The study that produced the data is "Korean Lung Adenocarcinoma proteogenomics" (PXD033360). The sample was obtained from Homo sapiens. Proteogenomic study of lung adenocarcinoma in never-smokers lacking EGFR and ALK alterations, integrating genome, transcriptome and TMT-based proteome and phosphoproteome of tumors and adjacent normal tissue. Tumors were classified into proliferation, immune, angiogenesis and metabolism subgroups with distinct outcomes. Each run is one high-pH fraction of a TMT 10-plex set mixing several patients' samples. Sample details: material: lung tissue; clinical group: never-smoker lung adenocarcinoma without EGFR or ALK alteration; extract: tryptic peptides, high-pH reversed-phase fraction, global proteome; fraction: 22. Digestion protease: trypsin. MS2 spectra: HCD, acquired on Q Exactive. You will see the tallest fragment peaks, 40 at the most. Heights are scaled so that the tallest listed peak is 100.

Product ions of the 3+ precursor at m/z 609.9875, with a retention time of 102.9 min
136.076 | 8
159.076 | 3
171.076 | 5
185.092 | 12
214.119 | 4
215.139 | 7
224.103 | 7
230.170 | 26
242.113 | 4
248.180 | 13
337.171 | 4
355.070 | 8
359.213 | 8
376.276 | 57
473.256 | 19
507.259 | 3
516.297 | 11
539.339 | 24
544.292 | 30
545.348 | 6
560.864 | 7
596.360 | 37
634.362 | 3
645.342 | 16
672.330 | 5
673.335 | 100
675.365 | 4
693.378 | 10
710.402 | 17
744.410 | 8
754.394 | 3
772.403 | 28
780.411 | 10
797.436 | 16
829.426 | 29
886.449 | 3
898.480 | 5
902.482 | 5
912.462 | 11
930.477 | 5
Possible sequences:
#1 (tmt)-ENAEVGTTSNGYK(tmt): near certain
Modified residues: a TMT 6/10/11-plex tag on the N-terminus and a TMT 6/10/11-plex tag on K13
Elemental formula: C72[13C]8H128N18[15N]2O28
Monoisotopic mass: 1826.9416 Da
Precursor mass error: -0.5 ppm
Bonds covered: 12 of 12
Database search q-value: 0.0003
Source protein: Desmocollin-2 (DSC2, Q02487)
Position in protein: 482-494
Measured neutral mass: 1826.941 Da
Order taken from the database: none
Fragment ions:
136.076 | 8 <Y immonium>
159.076 | 3 <int(GT)>
171.076 | 5 <none>
185.092 | 12 <none>
214.119 | 4 <none>
215.139 | 7 <none>
224.103 | 7 <none>
230.170 | 26 <whole tag>
242.113 | 4 <none>
248.180 | 13 <none>
337.171 | 4 <none>
355.070 | 8 <none>
359.213 | 8 <b1>
376.276 | 57 <y1>
473.256 | 19 <b2>
507.259 | 3 <none>
516.297 | 11 <a3>
539.339 | 24 <y2>
544.292 | 30 <b3>
545.348 | 6 <none>
560.864 | 7 <none>
596.360 | 37 <y3>
634.362 | 3 <none>
645.342 | 16 <a4>
672.330 | 5 <none>
673.335 | 100 <b4>
675.365 | 4 <none>
693.378 | 10 <y4-NH3>
710.402 | 17 <y4>
744.410 | 8 <a5>
754.394 | 3 <b5-H2O>
772.403 | 28 <b5>
780.411 | 10 <y5-NH3>
797.436 | 16 <y5>
829.426 | 29 <b6>
886.449 | 3 <none>
898.480 | 5 <y6>
902.482 | 5 <a7>
912.462 | 11 <b7-H2O>
930.477 | 5 <b7>